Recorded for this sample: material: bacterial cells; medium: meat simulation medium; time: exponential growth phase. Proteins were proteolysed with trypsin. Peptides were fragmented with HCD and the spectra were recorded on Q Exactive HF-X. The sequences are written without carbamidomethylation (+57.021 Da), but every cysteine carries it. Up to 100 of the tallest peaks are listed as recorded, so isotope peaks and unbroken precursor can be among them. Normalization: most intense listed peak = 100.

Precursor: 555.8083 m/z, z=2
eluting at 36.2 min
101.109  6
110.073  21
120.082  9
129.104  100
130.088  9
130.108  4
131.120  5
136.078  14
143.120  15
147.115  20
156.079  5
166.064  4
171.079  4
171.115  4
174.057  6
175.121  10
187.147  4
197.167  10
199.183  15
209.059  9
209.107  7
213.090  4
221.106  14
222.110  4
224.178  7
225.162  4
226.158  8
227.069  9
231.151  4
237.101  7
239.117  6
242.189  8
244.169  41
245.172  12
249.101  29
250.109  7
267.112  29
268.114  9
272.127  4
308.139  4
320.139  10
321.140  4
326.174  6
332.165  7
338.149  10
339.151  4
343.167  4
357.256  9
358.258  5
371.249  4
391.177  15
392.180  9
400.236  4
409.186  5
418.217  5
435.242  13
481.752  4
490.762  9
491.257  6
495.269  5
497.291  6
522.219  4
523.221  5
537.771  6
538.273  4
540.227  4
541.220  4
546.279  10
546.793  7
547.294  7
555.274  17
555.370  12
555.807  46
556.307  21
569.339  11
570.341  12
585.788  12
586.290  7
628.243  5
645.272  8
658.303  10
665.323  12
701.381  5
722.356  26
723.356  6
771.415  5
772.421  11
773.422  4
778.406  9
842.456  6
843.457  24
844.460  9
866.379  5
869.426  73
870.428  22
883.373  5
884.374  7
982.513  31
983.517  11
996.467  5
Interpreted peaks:
| m/z | ion |
|---|---|
| 175.121 | y1 |
| 435.242 | y3 |
| 722.356 | y6 |
| 869.426 | y7 |
| 982.513 | y8 |
| 242.189 | b2 |
| 418.217 | y3-NH3 |
| 546.279 | y4-H2O |
| 224.178 | b2-H2O |
| 225.162 | b2-NH3 |
| 371.249 | b3-H2O |
| 101.109 | a1 |
| 555.807 | parent^2+ |
| 120.082 | F immonium |
| 136.078 | Y immonium |
| 556.307 | parent^2+ isotope |
| 723.356 | y6 isotope |
| 870.428 | y7 isotope |
| 983.517 | y8 isotope |
Interpretation: KLFGTEPYR [99%]
Mods: none | Chemical formula: C52H79N13O14 | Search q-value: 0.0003
Apparently also in the isolation window: EHAAMPDLPK (2+, m/z 554.78): y1 147.115, y2 244.169, b2 267.112, b3 338.149, y3 357.256, b4 409.186, b5 540.227, y5 569.339, y7 771.415, y8 842.456